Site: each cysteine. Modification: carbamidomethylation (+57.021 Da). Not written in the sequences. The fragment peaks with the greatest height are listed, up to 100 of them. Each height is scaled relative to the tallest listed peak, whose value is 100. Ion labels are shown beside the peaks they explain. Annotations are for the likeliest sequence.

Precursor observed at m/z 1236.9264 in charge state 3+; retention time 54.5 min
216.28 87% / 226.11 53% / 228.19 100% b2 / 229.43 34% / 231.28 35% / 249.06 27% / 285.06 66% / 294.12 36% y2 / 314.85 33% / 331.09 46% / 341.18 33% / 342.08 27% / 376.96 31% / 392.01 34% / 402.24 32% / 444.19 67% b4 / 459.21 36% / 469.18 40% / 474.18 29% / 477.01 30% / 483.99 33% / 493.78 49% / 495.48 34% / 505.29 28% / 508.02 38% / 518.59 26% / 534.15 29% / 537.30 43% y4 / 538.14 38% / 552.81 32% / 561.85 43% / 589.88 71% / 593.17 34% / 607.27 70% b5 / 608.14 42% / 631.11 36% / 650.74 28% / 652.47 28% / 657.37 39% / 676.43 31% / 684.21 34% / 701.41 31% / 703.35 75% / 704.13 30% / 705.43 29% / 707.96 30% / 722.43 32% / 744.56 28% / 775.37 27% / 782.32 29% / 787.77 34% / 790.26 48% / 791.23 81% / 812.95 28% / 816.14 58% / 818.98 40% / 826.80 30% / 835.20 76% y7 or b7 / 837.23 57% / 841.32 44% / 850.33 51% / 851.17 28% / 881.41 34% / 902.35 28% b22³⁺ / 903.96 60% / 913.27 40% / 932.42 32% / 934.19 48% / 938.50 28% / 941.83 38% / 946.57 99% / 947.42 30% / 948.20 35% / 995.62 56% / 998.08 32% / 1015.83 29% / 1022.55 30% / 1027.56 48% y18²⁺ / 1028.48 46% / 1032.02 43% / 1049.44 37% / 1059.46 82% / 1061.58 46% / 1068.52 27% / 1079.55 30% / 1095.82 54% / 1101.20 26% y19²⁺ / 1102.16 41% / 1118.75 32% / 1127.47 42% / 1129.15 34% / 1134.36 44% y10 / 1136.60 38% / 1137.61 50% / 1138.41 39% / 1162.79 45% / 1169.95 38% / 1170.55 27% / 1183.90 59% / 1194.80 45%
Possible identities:
1. LNTDYIDLFYIHFPDEHTPKDEAVNALNEM[Oxidation]K: probable
Modified residues: oxidation on M30; Elemental formula: C167H246N40O54S; Calculated mass: 3707.7454 Da; Intensity explained: 13%; Bond coverage: 9 of 30; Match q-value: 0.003; Source protein: Aldo-keto reductase IolS (iolS, P46336); Residues: 114-144; Organism: Bacillus subtilis; Precursor neutral mass: 3707.757 Da; Order taken from the database: L1-N2, T3-D4, I6-H12, P14-D21, A23-L27, N28-E29, M30-K31

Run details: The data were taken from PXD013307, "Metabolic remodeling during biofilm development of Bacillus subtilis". Material from Bacillus subtilis subsp. subtilis NCIB 3610 = ATCC 6051 = DSM 10 was analysed. Sample details: strain: NCIB 3610; material: pellicle biofilm cells; time: 28 h. The protease here was trypsin. Which fragmentation method? HCD. MS2 resolution: low (0.5 m/z tolerance).